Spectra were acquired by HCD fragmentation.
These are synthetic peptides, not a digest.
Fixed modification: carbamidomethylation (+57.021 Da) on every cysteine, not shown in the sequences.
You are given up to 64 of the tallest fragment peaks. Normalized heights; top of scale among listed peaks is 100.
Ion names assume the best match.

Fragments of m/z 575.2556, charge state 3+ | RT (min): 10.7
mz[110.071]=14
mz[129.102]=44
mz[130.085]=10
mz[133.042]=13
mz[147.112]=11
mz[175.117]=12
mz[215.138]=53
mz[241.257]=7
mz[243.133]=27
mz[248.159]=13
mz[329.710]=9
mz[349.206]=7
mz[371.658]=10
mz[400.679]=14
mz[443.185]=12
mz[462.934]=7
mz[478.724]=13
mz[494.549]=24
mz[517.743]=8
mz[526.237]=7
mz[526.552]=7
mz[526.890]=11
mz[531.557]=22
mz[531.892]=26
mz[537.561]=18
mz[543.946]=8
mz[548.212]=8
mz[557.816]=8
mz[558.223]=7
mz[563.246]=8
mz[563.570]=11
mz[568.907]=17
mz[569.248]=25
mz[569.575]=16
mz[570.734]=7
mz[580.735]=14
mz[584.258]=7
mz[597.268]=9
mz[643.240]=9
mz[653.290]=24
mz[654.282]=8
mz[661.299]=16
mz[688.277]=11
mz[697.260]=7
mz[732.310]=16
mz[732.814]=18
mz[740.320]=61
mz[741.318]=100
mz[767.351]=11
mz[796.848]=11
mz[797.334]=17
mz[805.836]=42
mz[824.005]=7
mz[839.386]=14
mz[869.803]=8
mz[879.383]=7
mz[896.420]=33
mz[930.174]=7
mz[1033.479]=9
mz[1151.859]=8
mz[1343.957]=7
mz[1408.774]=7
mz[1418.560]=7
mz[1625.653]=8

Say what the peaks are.
y1 147.11, y2 248.16, y3 349.21, y6 653.29, y7 740.32, y8 839.39, y12++ 661.30, y13++ 741.32, y14++ 805.84, y14+++ 537.56, b2 243.13, b7++ 443.19, b12++ 688.28, y1-H2O 129.10, y1-NH3 130.09, y9-NH3 879.38, y13-H2O++ 732.31, a2 215.14, precursor-H2O+++ 569.25, precursor-NH3+++ 569.58, H immonium 110.07, C(cam) immonium 133.04, y13-H2O++ iso1 732.81

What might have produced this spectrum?
* LECKCHGVSGSCTTK, probability 99%